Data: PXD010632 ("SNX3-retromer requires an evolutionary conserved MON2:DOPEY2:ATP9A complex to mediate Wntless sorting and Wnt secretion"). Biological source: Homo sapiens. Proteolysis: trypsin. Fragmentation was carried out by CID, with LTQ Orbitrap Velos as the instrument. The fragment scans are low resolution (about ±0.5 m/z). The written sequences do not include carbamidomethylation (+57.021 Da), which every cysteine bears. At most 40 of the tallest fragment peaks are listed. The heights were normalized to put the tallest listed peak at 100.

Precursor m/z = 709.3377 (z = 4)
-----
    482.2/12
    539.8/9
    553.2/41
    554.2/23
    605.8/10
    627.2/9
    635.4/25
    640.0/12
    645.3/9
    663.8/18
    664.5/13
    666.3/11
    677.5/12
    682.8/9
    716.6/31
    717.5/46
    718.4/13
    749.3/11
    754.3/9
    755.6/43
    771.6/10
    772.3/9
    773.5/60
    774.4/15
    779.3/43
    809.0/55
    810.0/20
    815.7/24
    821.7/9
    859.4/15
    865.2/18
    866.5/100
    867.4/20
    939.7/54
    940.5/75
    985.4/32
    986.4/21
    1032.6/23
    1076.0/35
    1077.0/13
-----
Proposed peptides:
* EELQALSGQFDAIYFHPSTFHCAR[Label:13C(6)15N(4)]	0.99
Modified residues: a heavy SILAC label on R24
Monoisotopic mass: 2833.3158 Da
Precursor error: +2.1 ppm
Share of listed intensity explained: 59%
Backbone bonds with an ion: 11 of 23
Organism: Homo sapiens
Labelled peaks: 553.2 is y4+, 985.4 is y8+, 635.4 is y10++, 773.5 is y12++, 809.0 is y13++, 539.8 is y13+++, 866.5 is y14++, 939.7 is y15++, 627.2 is y15+++, 1032.6 is y17++, 1076.0 is y18++, 755.6 is y19+++, 779.3 is y20+++, 771.6 is b7+, 645.3 is b12++, 482.2 is b4-H2O+, 666.3 is b6-H2O+, 754.3 is b7-NH3+, 986.4 is y8+ isotope